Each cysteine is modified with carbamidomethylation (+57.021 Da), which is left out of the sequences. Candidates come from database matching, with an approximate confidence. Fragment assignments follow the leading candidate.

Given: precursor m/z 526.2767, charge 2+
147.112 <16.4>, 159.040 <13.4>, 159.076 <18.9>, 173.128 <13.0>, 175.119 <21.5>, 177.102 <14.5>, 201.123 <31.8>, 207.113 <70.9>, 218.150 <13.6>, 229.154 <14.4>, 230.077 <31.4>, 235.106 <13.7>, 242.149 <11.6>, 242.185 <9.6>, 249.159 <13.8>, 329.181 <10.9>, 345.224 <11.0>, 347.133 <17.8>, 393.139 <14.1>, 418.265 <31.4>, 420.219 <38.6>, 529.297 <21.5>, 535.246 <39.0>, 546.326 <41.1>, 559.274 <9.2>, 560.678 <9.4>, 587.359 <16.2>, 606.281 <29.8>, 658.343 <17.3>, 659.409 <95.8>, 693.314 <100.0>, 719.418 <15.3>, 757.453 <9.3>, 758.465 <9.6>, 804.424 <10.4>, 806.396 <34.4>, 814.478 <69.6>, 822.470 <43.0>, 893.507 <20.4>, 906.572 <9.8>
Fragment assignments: 147.112 y1, 159.040 b1, 201.123 y2-17, 218.150 y2, 230.077 b2, 329.181 internal LQS, 393.139 b3, 418.265 y4, 529.297 y5-17, 546.326 y5, 659.409 y6, 822.470 y7, 893.507 y8
Best hit: (carb)-DAYLQSLAK
Chance of being right: 0.99
Modifications: carbamylation on the N-terminus; Chemical formula: C46H74N12O16; Monoisotopic mass: 1050.5346 Da; Bond coverage: 7 of 8; Protein match: Surfeit locus protein 6 (SURF6, O75683); Residues: 8-16; Observed mass: 1050.539 Da; Order not shown by the fragments: S6-L7

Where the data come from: organism=Homo sapiens. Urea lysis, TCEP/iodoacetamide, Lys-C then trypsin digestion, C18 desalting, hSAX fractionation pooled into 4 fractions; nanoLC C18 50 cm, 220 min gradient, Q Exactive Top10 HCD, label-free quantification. Experimental condition: strain: NB4; material: cells; medium: RPMI-1640; method: label-free nanoLC-MS/MS, Q Exactive, Top10 HCD. Digestion: trypsin. How were the ions fragmented? By HCD.